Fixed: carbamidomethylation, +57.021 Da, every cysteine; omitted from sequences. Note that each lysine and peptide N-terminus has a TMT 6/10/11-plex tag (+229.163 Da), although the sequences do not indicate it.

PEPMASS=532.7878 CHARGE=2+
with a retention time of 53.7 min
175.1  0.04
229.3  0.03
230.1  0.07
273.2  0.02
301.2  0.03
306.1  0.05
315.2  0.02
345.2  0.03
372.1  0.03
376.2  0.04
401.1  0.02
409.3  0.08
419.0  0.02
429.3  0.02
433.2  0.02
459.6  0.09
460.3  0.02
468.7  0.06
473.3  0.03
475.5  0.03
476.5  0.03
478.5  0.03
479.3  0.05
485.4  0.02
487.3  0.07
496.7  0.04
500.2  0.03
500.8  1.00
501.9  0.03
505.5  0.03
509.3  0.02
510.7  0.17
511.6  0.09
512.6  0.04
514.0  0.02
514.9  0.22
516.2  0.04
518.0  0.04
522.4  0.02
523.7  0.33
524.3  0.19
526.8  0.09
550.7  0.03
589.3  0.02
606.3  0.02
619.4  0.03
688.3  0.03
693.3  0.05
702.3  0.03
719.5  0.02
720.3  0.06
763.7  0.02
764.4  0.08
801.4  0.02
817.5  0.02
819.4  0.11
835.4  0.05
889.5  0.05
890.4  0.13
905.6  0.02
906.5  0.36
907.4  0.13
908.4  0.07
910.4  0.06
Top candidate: AASCTVAR
Match confidence: almost certain, 99%
Modifications: only the fixed ones | Calculated monoisotopic mass: 1063.5647 Da | Bond coverage: 7 of 7 | Protein: 55 kDa erythrocyte membrane protein (Mpp1, Q6F6B2) | Location: 92-99 | Observed mass: 1063.561 Da
Explained peaks:
175.1  0.04 y1
229.3  0.03 ?
230.1  0.07 ?
273.2  0.02 a1
301.2  0.03 b1
306.1  0.05 ?
315.2  0.02 ?
345.2  0.03 y3
372.1  0.03 ?
376.2  0.04 ?
401.1  0.02 ?
409.3  0.08 ?
419.0  0.02 ?
429.3  0.02 ?
433.2  0.02 ?
459.6  0.09 ?
460.3  0.02 ?
468.7  0.06 ?
473.3  0.03 ?
475.5  0.03 ?
476.5  0.03 ?
478.5  0.03 ?
479.3  0.05 ?
485.4  0.02 ?
487.3  0.07 ?
496.7  0.04 ?
500.2  0.03 ?
500.8  1.00 ?
501.9  0.03 ?
505.5  0.03 ?
509.3  0.02 ?
510.7  0.17 ?
511.6  0.09 ?
512.6  0.04 ?
514.0  0.02 ?
514.9  0.22 ?
516.2  0.04 ?
518.0  0.04 ?
522.4  0.02 ?
523.7  0.33 precursor-18^2
524.3  0.19 ?
526.8  0.09 ?
550.7  0.03 ?
589.3  0.02 ?
606.3  0.02 y5
619.4  0.03 b4
688.3  0.03 ?
693.3  0.05 y6
702.3  0.03 b5-18
719.5  0.02 ?
720.3  0.06 b5
763.7  0.02 ?
764.4  0.08 y7
801.4  0.02 b6-18
817.5  0.02 ?
819.4  0.11 b6
835.4  0.05 ?
889.5  0.05 ?
890.4  0.13 b7
905.6  0.02 ?
906.5  0.36 ?
907.4  0.13 ?
908.4  0.07 ?
910.4  0.06 ?

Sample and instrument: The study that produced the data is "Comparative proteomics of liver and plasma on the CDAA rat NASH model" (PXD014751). The sample was sourced from Rattus norvegicus. Liver homogenised, or plasma depleted of six abundant proteins; SDS denaturation, TCEP/iodoacetamide, acetone precipitation, trypsin/LysC digest, TMT labelling, high-pH reversed-phase fractionation into 8 fractions; nanoLC C18 75 cm, Orbitrap Fusion Lumos SPS-MS3. Protease used: trypsin. Data were collected with CID fragmentation on Orbitrap Fusion Lumos. Low-resolution MS/MS; allow 0.5 m/z on fragment masses.